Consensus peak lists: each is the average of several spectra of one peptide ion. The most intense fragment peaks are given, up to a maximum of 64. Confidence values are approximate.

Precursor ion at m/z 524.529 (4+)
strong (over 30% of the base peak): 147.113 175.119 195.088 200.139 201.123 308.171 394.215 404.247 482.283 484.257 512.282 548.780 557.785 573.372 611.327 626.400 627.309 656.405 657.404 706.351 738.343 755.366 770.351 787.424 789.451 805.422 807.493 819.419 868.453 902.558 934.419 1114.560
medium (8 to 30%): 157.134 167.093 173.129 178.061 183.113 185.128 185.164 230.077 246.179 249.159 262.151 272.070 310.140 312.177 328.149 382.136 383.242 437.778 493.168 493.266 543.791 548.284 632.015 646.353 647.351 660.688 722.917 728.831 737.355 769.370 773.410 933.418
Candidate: GHLIAHGTPTEILQDEHVK
Confidence: very strong, 99%
Close rivals: none found
Modified residues: none
Elemental formula: C92H147N27O29
Calculated mass: 2094.0858 Da
Explained intensity: 46%
Bond coverage: 12 of 18
Source protein: Lipopolysaccharide export system ATP-binding protein LptB (lptB, P0A9V1)
Protein positions: 213-231
Species: Escherichia coli
Fragment assignments:
  147.113 y1
  157.134 int. IA-CO
  167.093 a2
  185.128 int. IA
  195.088 b2
  246.179 y2
  308.171 b3
  310.140 int. PTE-H2O
  328.149 int. PTE
  382.136 int. DEH
  383.242 y3
  394.215 b8++
  484.257 b10-H2O++
  493.266 b10++
  512.282 y4
  548.780 b11-H2O++
  557.785 b11++
  627.309 y5
  737.355 y6-H2O
  738.343 y6-NH3
  755.366 y6
  787.424 b8
  868.453 y7
  1114.560 b11

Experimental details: Organism of origin: Escherichia coli. MS2 fragmentation method: HCD.